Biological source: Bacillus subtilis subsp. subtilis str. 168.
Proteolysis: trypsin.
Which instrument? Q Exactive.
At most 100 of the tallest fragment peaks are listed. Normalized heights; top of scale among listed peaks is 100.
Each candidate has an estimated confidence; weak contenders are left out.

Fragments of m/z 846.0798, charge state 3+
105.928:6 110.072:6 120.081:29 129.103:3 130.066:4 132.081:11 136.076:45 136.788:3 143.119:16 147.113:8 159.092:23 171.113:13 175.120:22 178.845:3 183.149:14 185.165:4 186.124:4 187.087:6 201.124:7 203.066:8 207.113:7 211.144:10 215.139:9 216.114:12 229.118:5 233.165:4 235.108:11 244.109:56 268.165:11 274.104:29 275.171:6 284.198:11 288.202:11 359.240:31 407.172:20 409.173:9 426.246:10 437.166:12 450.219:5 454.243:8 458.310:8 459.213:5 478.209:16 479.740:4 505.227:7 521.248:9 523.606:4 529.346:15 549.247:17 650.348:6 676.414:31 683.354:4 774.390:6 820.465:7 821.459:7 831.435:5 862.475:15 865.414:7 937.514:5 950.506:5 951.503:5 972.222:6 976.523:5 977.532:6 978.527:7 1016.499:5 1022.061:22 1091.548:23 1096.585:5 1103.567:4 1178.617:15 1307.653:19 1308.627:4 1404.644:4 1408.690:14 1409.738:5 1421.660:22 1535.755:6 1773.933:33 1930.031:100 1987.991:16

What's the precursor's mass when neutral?
2535.218 Da, from (m/z − 1.00728) × 3.

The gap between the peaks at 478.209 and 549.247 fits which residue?
The spacing comes out at 71.038. That corresponds to alanine (A), residue mass 71.037.

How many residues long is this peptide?
23 residues in total.

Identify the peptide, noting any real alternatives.
GWYAAPIGWIDSQDNGEFAVAIR
Conf.: confident, 99%

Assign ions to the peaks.
y1 +R = 175.120; y2 +I = 288.202; y3 +A = 359.240; y4 +V = 458.310; y5 +A = 529.346; y6 +F = 676.414; y8 +GE = 862.475; y9 +N = 976.523; y10 +D = 1091.548; y13 +DSQ = 1421.660; y18 = 1987.991; b2 +GW = 244.109; b3 +Y = 407.172; b4 +A = 478.209; b5 +A = 549.247; y13-NH3 = 1404.644; a2 = 216.114; a5 = 521.248; int IG-CO = 143.119; int IG = 171.113; int PI-CO = 183.149; int ID-CO = 201.124; int DS = 203.066; int YA-CO = 207.113; int PI = 211.144; int ID = 229.118; int YA = 235.108; int PIG = 268.165; int VAI = 284.198; int PIGW = 454.243; F immonium = 120.081; Y immonium = 136.076; W immonium = 159.092; y9 isotope = 977.532; y9 2nd isotope = 978.527

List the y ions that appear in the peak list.
y1, y2, y3, y4, y5, y6, y8, y9, y10, y13 and y18.